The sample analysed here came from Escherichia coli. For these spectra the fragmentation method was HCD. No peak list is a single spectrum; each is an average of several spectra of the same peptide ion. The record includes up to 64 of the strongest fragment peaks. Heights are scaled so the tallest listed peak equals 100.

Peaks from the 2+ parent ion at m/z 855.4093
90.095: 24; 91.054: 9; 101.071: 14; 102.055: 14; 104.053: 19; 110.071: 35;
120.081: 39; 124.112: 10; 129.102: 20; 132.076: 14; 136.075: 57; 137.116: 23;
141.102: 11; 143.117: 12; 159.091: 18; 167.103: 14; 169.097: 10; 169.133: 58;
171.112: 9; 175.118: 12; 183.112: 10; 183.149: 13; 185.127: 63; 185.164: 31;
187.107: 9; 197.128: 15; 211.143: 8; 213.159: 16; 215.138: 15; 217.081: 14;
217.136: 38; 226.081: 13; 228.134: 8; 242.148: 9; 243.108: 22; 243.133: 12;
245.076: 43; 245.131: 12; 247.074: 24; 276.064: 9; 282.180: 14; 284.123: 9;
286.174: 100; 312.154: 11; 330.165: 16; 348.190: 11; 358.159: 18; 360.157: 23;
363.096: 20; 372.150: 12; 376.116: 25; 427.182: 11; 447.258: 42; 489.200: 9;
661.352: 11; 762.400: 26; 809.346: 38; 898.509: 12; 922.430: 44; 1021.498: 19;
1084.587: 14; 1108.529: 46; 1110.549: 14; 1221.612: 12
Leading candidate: IMDELSVISC[Carbamidomethyl]DVYR[Label:13C(6)15N(4)] (99%)
Modified residues: carbamidomethylation on C10 and a heavy SILAC label on R14
Cleavages seen: 10 of 13
Protein: Phosphoenolpyruvate carboxylase (ppc, P00864)
Protein positions: 656-669
Species: Escherichia coli
Annotated peaks: 102.055: E immonium, 104.053: M immonium, 136.075: Y immonium, 185.127: y1, 217.136: a2, 245.131: b2, 312.154: int. ELS-H2O, 330.165: int. ELS, 348.190: y2, 358.159: int. DEL, 360.157: b3, 363.096: int. SC[Carbamidomethyl]D, 376.116: int. MDE, 447.258: y3, 489.200: b4, 809.346: y6, 922.430: y7, 1021.498: y8, 1108.529: y9, 1221.612: y10